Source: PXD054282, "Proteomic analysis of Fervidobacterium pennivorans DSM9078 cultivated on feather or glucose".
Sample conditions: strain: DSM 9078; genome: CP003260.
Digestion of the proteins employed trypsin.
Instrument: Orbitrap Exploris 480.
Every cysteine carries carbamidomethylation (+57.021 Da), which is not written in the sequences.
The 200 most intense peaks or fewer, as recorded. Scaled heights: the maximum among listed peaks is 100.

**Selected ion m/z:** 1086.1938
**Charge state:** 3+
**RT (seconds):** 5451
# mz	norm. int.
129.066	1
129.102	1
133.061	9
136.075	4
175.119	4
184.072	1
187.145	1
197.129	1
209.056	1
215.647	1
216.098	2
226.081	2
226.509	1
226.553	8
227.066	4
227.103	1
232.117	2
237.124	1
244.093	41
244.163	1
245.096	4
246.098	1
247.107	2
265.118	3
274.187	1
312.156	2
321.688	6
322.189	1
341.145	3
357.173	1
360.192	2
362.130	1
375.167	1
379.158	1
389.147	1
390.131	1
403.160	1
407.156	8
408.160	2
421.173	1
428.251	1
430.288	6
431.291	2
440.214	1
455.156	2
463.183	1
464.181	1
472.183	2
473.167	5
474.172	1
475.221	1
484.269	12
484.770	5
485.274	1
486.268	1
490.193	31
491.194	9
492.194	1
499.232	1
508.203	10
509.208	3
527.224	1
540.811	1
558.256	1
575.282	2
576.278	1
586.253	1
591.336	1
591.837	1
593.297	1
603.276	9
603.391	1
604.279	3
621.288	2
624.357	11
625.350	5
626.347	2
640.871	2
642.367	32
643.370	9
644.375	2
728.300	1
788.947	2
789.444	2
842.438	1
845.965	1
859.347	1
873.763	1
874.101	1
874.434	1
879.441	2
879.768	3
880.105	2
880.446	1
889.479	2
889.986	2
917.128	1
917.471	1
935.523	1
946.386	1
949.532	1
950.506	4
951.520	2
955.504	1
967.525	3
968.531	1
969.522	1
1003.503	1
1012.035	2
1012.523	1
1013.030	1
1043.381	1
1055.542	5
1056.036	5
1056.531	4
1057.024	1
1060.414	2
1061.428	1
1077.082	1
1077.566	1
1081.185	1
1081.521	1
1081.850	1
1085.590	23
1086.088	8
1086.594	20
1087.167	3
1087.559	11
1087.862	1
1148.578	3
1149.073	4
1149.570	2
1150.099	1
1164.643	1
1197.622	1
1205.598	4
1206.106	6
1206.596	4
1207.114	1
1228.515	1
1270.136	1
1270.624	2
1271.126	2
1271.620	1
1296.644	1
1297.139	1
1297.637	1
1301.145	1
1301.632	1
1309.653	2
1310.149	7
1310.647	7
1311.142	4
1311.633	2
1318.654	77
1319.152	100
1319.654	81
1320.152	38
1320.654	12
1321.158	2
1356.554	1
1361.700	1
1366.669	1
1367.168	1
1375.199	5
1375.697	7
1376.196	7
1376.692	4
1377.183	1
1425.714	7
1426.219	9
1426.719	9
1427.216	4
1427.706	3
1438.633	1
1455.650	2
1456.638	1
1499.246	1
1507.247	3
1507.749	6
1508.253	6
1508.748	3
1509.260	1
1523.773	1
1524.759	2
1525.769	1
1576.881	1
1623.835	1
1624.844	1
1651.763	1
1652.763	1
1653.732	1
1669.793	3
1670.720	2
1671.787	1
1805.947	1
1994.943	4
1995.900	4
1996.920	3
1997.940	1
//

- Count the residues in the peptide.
  28 residues long.

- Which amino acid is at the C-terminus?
  Arginine, i.e. R.

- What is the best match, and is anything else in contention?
  DQYTIPENWSNMSNPAQVTIPIDPDRVR
Confidence: high, 99%

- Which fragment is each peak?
  immonium Y = 136.075; y(1) = 175.119; y(3)++ = 215.647; a(2) = 216.098; b(2)-H2O = 226.081; b(2)-NH3 = 227.066; internal PE = 227.103; internal YT-CO = 237.124; b(2) = 244.093; b(2) iso1 = 245.096; b(2) iso2 = 246.098; internal YT-H2O = 247.107; internal YT = 265.118; y(2) = 274.187; y(5)++ = 321.688; y(5)++ iso1 = 322.189; internal PEN = 341.145; a(3) = 379.158; b(3)-H2O = 389.147; b(3)-NH3 = 390.131; b(3) = 407.156; b(3) iso1 = 408.160; y(3) = 430.288; y(3) iso1 = 431.291; y(8)++ = 484.269; y(8)++ iso1 = 484.770; y(8)++ iso2 = 485.274; b(4)-H2O = 490.193; b(4)-H2O iso1 = 491.194; b(4)-H2O iso2 = 492.194; b(4) = 508.203; b(4) iso1 = 509.208; internal PENW = 527.224; y(9)++ = 540.811; y(10)++ = 591.336; y(10)++ iso1 = 591.837; a(5) = 593.297; b(5)-H2O = 603.276; b(5)-H2O iso1 = 604.279; b(5) = 621.288; y(5)-H2O = 624.357; y(11)++ = 640.871; y(5) = 642.367; y(5) iso1 = 643.370; y(5) iso2 = 644.375; internal PENWSN = 728.300; y(14)++ = 788.947; y(14)++ iso1 = 789.444; y(15)++ = 845.965; y(16)++ = 889.479; y(16)++ iso1 = 889.986; y(8)-NH3 = 950.506; y(8) = 967.525; y(8) iso1 = 968.531; y(18)-NH3++ = 1003.503; y(19)++ = 1055.542; y(19)++ iso1 = 1056.036; y(19)++ iso2 = 1056.531; y(19)++ iso3 = 1057.024; y(20)++ = 1148.578; y(20)++ iso1 = 1149.073; y(20)++ iso2 = 1149.570; y(10)-NH3 = 1164.643; y(21)++ = 1205.598; y(21)++ iso1 = 1206.106; y(23)-H2O++ = 1309.653; y(23)++ = 1318.654; y(23)++ iso1 = 1319.152; y(23)++ iso2 = 1319.654; y(23)++ iso3 = 1320.152; y(24)-NH3++ = 1366.669; y(24)-NH3++ iso1 = 1367.168; y(24)++ = 1375.199; y(24)++ iso1 = 1375.697; y(24)++ iso2 = 1376.196; y(24)++ iso3 = 1376.692; y(25)++ = 1425.714; y(25)++ iso1 = 1426.219; y(25)++ iso2 = 1426.719; y(25)++ iso3 = 1427.216; y(26)++ = 1507.247; y(26)++ iso1 = 1507.749; y(26)++ iso2 = 1508.253; y(26)++ iso3 = 1508.748; y(14) = 1576.881

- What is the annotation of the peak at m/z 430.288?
  Ion y(3) is the peak at m/z 430.288: the last 3 residues (RVR), charge 1+.